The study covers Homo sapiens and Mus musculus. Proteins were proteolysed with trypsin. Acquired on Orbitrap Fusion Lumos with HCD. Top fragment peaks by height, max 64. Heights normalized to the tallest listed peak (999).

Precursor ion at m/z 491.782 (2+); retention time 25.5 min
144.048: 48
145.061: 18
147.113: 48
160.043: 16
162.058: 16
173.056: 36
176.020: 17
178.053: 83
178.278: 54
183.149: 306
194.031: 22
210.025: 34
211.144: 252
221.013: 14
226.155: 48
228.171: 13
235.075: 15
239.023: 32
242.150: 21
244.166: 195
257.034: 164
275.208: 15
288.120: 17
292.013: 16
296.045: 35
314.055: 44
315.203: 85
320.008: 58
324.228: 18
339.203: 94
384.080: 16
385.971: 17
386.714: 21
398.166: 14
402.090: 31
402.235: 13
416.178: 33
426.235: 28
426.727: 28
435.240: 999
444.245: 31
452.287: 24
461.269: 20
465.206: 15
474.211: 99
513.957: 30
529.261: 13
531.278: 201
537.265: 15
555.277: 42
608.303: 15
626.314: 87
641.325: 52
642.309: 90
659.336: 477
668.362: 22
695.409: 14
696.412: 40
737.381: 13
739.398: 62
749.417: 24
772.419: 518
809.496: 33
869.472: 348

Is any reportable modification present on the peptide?
None to report.

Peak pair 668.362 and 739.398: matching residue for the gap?
Spacing 71.036 -> alanine (A), residue mass 71.037.

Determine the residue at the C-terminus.
K (lysine).

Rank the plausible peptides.
#1 LPLQSEAPK (prob. 99%)

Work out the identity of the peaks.
147.11	y1
244.17	y2
315.20	y3
444.25	y4
531.28	y5
659.34	y6
772.42	y7
386.71	y7++
869.47	y8
435.24	y8++
211.14	b2
324.23	b3
452.29	b4
668.36	b6
739.40	b7
226.16	y2-H2O
426.24	y4-H2O
641.33	y6-H2O
642.31	y6-NH3
426.73	y8-NH3++
183.15	a2
242.15	int LQ
288.12	int SEA
339.20	int PLQ
416.18	int QSEA
555.28	int PLQSE
626.31	int PLQSEA

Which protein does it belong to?
Protein FAM83B (FAM83B, Q5T0W9, Homo sapiens), residues 602 to 610.

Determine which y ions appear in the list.
y1, y2, y3, y4, y5, y6, y7 and y8.